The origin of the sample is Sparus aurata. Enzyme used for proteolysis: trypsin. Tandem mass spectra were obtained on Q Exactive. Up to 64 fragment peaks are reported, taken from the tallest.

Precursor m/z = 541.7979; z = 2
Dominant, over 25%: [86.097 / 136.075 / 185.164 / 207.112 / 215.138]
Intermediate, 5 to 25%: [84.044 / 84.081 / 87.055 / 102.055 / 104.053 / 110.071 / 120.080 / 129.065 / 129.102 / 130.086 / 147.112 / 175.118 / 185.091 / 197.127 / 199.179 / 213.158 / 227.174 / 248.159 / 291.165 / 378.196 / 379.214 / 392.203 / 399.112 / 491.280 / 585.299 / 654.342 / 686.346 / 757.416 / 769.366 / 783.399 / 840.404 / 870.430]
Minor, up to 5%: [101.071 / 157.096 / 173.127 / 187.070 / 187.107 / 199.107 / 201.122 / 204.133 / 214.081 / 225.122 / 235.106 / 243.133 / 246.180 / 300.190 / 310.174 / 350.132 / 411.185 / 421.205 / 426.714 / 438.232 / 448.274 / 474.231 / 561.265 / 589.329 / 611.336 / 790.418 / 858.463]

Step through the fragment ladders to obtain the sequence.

The neutral mass of the precursor (m/z 541.7979, 2+) is 1081.581 Da.

We read the y series from the C-terminus, starting from water plus a proton (19.018):
y1 147.112: +128.094 = K
y2 310.174: +163.062 = Y
y3 438.232: +128.058 = Q
y4 585.299: +147.067 = F
y5 686.346: +101.047 = T
y6 783.399: +97.053 = P
y7 870.430: +87.031 = S
The whole peptide (MH+) lies 212.16 above the last y ion, matching possibly L/I + V

b ions read from the N-terminal end; the starting point is a proton (1.007):
b2 213.158: +212.151 = possibly L/I + V
b3 300.190: +87.032 = S

So far the sequence reads <gap 212.151>SPTFQYK, with masses in place of the unread parts.

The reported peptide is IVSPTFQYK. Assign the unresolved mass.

IV accounts for the 212.151 gap (calc. 212.152).
Whole peptide: calculated 1081.581 Da, measured 1081.581.

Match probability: 99%
Fragment matches: imm. L/I = 86.097, a2 = 185.164, imm. Y = 136.075, b2 = 213.158, imm. F = 120.080, y7 = 870.430, y1 = 147.112, y1-H2O = 129.102, imm. K-NH3 = 84.081, y1-NH3 = 130.086, imm. Q-NH3 = 84.044, y6 = 783.399, y6++ = 392.203, y5 = 686.346, int(SP) = 185.091, y4 = 585.299, int(SP-CO) = 157.096, imm. Q = 101.071, int(VS) = 187.107, y2 = 310.174, y3 = 438.232, y3-NH3 = 421.205, b3 = 300.190, y7-H2O++ = 426.714, int(PTFQ) = 474.231, int(PT) = 199.107